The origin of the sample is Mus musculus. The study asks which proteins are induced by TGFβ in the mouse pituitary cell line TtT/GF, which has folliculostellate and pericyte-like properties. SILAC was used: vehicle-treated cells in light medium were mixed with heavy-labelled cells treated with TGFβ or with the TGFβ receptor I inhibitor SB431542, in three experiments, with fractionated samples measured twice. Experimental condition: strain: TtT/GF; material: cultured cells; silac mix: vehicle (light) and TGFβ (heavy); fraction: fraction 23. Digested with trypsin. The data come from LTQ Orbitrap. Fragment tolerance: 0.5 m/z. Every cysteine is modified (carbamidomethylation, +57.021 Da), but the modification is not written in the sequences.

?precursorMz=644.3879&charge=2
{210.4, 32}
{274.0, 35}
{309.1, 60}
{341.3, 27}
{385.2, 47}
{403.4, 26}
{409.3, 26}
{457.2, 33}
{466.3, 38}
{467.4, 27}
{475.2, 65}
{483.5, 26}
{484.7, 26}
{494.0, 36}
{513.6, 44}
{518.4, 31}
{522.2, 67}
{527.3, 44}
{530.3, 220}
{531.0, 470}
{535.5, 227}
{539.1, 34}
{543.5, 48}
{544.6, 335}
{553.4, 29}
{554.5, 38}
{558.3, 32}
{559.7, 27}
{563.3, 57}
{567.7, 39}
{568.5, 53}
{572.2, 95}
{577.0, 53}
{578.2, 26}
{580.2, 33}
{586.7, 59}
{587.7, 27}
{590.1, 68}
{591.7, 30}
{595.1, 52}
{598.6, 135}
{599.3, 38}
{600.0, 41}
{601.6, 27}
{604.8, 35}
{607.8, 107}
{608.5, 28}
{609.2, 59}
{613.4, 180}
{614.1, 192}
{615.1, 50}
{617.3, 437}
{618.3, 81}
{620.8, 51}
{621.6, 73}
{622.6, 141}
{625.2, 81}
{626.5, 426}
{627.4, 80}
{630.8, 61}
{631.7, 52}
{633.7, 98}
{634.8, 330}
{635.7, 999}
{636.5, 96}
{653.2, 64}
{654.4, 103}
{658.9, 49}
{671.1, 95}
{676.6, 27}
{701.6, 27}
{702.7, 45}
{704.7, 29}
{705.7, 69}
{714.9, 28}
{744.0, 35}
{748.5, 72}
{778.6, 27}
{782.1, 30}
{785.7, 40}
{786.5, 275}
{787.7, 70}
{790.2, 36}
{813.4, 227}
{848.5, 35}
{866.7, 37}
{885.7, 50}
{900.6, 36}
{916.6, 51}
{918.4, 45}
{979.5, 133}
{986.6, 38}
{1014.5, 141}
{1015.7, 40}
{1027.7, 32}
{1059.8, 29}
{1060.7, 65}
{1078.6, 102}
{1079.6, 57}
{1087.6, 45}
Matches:
1. VTTTVHNIIVGK(+6) | 99%
Formula: C51[13C]6H100N16O17
Monoisotopic mass: 1286.7654 Da
Mass error: -3.2 ppm
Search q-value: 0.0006
Stretches of unproven order: V1-T2, H6-N7, G11-K12
Interpreted peaks: 309.1 y3+, 385.2 b4-H2O+, 518.4 y5-NH3+, 535.5 y5+, 544.6 y10++, 635.7 prec-H2O++, 786.5 y7+, 787.7 y7+ 13C, 848.5 b8-H2O+, 885.7 y8+, 979.5 b9+, 986.6 y9+, 1060.7 b10-H2O+, 1078.6 b10+, 1079.6 b10+ 13C, 1087.6 y10+